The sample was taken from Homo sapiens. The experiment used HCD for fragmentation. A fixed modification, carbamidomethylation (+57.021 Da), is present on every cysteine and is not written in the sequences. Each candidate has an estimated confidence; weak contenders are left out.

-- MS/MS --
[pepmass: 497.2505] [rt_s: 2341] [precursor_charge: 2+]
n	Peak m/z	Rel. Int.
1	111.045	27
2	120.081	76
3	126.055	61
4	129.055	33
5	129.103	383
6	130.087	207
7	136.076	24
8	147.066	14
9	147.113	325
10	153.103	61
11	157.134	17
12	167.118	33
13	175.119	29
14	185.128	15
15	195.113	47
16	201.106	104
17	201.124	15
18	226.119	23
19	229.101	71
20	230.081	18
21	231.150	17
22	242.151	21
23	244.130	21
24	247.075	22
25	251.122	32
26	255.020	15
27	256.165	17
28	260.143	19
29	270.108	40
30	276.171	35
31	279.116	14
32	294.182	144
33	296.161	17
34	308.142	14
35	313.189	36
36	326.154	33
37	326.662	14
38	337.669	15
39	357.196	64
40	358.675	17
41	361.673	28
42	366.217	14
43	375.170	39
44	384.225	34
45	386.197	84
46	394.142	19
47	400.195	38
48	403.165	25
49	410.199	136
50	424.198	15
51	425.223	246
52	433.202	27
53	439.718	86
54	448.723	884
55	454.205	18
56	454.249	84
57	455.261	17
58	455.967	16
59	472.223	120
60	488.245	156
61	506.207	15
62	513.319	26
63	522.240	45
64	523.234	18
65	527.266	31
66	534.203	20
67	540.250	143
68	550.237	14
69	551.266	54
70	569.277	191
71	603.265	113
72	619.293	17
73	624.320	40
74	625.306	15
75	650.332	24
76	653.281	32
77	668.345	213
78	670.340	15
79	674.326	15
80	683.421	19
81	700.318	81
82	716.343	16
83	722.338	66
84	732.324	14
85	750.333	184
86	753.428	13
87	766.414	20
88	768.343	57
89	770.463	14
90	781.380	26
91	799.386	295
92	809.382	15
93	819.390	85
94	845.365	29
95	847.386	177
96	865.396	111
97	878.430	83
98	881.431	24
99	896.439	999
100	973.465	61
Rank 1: PPMKDMFK
Assignment confidence: 0.99
Also possible: none found
Modifications: none
Chemical formula: C45H72N10O11S2
Error: +4.1 ppm
Bonds covered: 7 of 7
Protein: Exocyst complex component 8 (EXOC8, Q8IYI6)
Residues: 245-252
Species: Homo sapiens
Observed mass: 992.486 Da
Peak labels: imm F (120.081), y1-H2O (129.103), y1-NH3 (130.087), y1 (147.113), a2 (167.118), b2 (195.113), internal PM-CO (201.106), internal PM (229.101), internal KD (244.130), internal DM (247.075), internal MF-CO (251.122), internal MK (260.143), y2-H2O (276.171), internal MF (279.116), y2 (294.182), b3-H2O (308.142), b3 (326.154), internal PMK (357.196), internal MKD (375.170), internal DMF (394.142), y6^2 (400.195), b7^2 (424.198), y3 (425.223), y7-H2O^2 (439.718), y7^2 (448.723), b4 (454.249), internal PMKD (472.223), parent-H2O^2 (488.245), y4-H2O (522.240), y4 (540.250), b5-H2O (551.266), b5 (569.277), internal PMKDM (603.265), y5-H2O (650.332), y5 (668.345), b6 (700.318), internal PMKDMF (750.333), y6-H2O (781.380), y6 (799.386), a7 (819.390), b7 (847.386), y7-H2O (878.430), y7 (896.439)